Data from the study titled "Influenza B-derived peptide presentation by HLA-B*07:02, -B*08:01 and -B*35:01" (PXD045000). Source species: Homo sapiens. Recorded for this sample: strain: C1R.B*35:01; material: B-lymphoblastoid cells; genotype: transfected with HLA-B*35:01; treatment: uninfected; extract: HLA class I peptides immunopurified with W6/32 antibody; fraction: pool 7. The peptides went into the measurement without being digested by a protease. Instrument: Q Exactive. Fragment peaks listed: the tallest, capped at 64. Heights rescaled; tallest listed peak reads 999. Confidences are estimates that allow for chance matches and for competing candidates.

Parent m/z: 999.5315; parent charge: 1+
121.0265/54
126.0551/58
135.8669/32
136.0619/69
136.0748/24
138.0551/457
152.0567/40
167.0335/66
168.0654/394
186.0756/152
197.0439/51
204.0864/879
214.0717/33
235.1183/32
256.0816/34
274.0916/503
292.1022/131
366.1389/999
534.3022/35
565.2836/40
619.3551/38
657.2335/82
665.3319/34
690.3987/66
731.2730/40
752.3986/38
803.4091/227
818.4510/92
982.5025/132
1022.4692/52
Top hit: VPHSIINGY
Certainty: 0.90
Mods: none | Error: +5.7 ppm | Explained intensity: 10% | Backbone bonds with an ion: 3 of 8 | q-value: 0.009 | Neutral mass: 998.524 Da
Marked peaks: 136.0748 -> immonium Y | 534.3022 -> b5 | 803.4091 -> y7 | 818.4510 -> b8 | 982.5025 -> precursor-NH3